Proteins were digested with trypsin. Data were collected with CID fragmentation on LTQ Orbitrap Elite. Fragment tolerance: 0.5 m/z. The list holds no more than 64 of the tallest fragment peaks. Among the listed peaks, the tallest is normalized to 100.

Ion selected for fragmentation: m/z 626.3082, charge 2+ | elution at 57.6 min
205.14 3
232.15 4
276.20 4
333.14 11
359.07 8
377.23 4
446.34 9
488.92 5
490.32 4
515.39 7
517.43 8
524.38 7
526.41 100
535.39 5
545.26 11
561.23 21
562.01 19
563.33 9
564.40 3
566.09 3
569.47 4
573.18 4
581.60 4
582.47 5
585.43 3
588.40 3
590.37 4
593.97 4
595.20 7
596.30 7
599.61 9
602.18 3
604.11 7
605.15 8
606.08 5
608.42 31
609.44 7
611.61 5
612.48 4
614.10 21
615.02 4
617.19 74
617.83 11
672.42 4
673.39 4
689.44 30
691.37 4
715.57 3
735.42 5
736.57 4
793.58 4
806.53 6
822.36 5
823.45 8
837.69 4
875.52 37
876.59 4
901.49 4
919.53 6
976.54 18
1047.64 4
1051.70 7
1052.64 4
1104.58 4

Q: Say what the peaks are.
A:
205.14  b2
232.15  y2
276.20  b3
333.14  y3
377.23  b4
446.34  y4
488.92  y8^2
524.38  y9^2
545.26  b5-H2O
561.23  y5
563.33  b5
564.40  b5+i
617.19  parent-H2O^2
672.42  y6-NH3
673.39  b6-H2O
689.44  y6
691.37  b6
806.53  b7
875.52  y7
876.59  y7+i
901.49  b8-H2O
919.53  b8
976.54  y8
1047.64  y9
1104.58  y10

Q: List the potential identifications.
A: FGATWQDITGR
Confidence in the match: 0.99

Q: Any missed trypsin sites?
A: Zero missed sites.

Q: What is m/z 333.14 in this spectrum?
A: For m/z 333.14, the assignment is y3: the last 3 residues (TGR), charge 1+.

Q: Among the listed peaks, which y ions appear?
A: y2, y3, y4, y5, y6, y7, y8, y9 and y10.